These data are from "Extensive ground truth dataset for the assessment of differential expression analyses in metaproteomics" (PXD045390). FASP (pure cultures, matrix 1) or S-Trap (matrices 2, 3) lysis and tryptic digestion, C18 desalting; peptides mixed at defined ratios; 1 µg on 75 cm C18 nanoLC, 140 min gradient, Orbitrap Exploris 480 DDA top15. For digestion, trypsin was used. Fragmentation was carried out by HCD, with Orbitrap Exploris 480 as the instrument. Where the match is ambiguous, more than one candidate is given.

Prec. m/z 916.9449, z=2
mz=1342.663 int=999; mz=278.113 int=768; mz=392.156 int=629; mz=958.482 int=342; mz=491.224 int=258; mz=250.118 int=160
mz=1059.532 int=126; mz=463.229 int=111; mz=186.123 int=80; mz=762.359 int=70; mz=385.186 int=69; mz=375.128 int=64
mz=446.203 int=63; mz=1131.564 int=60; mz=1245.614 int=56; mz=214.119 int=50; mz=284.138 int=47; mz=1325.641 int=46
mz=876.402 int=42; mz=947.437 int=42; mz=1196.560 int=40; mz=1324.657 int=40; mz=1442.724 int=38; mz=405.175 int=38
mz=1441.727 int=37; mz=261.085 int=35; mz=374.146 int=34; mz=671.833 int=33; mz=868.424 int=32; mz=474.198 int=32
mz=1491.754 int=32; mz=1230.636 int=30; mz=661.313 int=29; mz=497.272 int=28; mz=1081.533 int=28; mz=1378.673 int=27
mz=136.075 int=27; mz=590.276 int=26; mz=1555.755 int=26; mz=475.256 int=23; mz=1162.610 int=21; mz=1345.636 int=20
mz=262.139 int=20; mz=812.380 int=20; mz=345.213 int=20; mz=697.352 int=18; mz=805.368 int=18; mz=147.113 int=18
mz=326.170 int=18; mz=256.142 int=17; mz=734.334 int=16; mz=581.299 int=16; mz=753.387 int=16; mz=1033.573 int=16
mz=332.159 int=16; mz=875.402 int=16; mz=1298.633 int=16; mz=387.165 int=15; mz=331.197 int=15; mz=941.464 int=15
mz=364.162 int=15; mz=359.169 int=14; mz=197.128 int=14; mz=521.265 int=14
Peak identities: 147.113 = y1; 262.139 = y2; 590.276 = y5; 661.313 = y6; 762.359 = y7; 958.482 = y9; 1059.532 = y10; 1245.614 = y11; 1342.663 = y12; 671.833 = y12^2; 1441.727 = y13; 278.113 = b2; 392.156 = b3; 491.224 = b4; 875.402 = b7; 941.464 = y9-NH3; 521.265 = y10-H2O^2; 1324.657 = y12-H2O; 1325.641 = y12-NH3; 261.085 = b2-NH3; 374.146 = b3-H2O; 375.128 = b3-NH3; 474.198 = b4-NH3; 250.118 = a2; 364.162 = a3; 463.229 = a4; 186.123 = internal NV-CO; 197.128 = internal VP; 214.119 = internal NV; 256.142 = internal PW-CO; 284.138 = internal PW; 385.186 = internal PWT; 136.075 = immonium Y; 1442.724 = y13 13C
ID: NYNVPWTPVTADNVDK, probability 0.99
Mods: none; Monoisotopic mass: 1831.8741 Da; Matched intensity: 85%; Bond coverage: 11 of 15; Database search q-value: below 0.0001